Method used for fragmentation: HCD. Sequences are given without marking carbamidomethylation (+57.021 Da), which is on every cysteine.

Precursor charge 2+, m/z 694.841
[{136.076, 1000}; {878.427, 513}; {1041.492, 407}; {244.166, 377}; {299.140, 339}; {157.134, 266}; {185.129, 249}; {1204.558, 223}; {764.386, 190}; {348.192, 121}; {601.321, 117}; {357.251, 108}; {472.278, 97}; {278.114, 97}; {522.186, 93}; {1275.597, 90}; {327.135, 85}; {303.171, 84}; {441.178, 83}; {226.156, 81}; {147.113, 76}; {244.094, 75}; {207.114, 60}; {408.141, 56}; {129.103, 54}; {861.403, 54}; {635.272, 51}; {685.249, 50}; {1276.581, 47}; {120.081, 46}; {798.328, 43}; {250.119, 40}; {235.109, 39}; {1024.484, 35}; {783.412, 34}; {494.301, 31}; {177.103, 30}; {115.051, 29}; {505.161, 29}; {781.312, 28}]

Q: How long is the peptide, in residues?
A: It has 11 residues.

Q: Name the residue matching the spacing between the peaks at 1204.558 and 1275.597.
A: Between the peaks lies a gap of 71.039, matching alanine (A), for which the residue mass is 71.037.

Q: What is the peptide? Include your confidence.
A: LAYYNYEDLPK, probability 0.99

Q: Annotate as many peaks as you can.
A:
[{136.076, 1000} [imm Y]; {878.427, 513} [y7]; {1041.492, 407} [y8]; {244.166, 377} [y2]; {299.140, 339} [internal YY-CO]; {157.134, 266} [a2]; {185.129, 249} [b2]; {1204.558, 223} [y9]; {764.386, 190} [y6]; {348.192, 121} [b3]; {601.321, 117} [y5]; {357.251, 108} [y3]; {472.278, 97} [y4]; {278.114, 97} [internal YN]; {522.186, 93} [internal NYED]; {1275.597, 90} [y10]; {327.135, 85} [internal YY]; {303.171, 84} [n/a]; {441.178, 83} [internal YYN]; {226.156, 81} [y2-H2O]; {147.113, 76} [y1]; {244.094, 75} [n/a]; {207.114, 60} [internal AY-CO]; {408.141, 56} [internal YED]; {129.103, 54} [y1-H2O]; {861.403, 54} [y7-NH3]; {635.272, 51} [n/a]; {685.249, 50} [n/a]; {1276.581, 47} [n/a]; {120.081, 46} [n/a]; {798.328, 43} [n/a]; {250.119, 40} [internal YN-CO]; {235.109, 39} [internal AY]; {1024.484, 35} [n/a]; {783.412, 34} [n/a]; {494.301, 31} [n/a]; {177.103, 30} [n/a]; {115.051, 29} [n/a]; {505.161, 29} [n/a]; {781.312, 28} [n/a]]

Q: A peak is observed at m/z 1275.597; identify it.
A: Ion y10 is the peak at m/z 1275.597: the last 10 residues (AYYNYEDLPK), charge 1+.